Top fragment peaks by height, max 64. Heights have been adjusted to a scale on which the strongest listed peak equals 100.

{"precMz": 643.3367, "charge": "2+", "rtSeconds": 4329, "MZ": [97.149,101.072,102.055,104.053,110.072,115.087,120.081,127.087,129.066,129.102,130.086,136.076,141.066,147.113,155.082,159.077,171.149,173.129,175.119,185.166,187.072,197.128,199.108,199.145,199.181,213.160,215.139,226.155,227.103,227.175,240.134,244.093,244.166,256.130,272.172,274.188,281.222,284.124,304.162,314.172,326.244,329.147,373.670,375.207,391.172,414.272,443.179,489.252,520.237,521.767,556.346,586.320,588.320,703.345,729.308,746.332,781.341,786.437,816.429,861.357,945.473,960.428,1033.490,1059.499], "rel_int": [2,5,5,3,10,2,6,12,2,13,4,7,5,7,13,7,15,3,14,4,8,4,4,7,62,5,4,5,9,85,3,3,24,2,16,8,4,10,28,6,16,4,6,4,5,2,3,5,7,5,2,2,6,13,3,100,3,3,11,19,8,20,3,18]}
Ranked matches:
- LLVVDPETDER [0.99]
PTMs: none; Monoisotopic mass: 1284.6561 Da; Intensity explained: 62%; Cleavages seen: 7 of 10; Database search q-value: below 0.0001; Precursor neutral mass: 1284.659 Da; Order not fixed by the main ion series: P6-E7, T8-D9
Marked peaks: 102.055 (imm. E), 171.149 (internal VV-CO), 175.119 (y1), 185.166 (internal LV-CO), 199.108 (internal PE-CO), 199.145 (internal VV), 199.181 (a2), 213.160 (internal LV), 227.103 (internal PE), 227.175 (b2), 304.162 (y2), 314.172 (internal VVD), 326.244 (b3), 373.670 (y6++), 443.179 (internal DPET), 520.237 (y4), 729.308 (y6-NH3), 746.332 (y6), 861.357 (y7), 960.428 (y8), 1059.499 (y9)
Probable second peptide in the scan: GEGPELDVNMPK [z=2] - 147.113 (y1), 187.072 (b2), 244.093 (b3), 244.166 (y2), 375.207 (y3), 489.252 (y4), 588.320 (y5), 703.345 (y6), 816.429 (y7), 945.473 (y8)

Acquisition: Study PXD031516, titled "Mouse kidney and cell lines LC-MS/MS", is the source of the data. Organism of origin: Mus musculus. The study characterises ZNG1 (a COG0523 GTPase) as a zinc metallochaperone that activates the zinc metalloprotease METAP1 and regulates cellular zinc homeostasis. Mouse tissues from wild-type and Zng1 knockout mice, some fed a low-zinc diet, were analysed by shotgun and targeted or data-independent proteomics. Only a single wild-type run is deposited here. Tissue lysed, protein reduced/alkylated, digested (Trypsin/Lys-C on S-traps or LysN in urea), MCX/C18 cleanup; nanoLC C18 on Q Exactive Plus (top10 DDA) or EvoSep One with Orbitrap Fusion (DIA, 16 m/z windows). Sample conditions: genotype: wild type. The proteins had been digested by trypsin. The fragments were produced by HCD.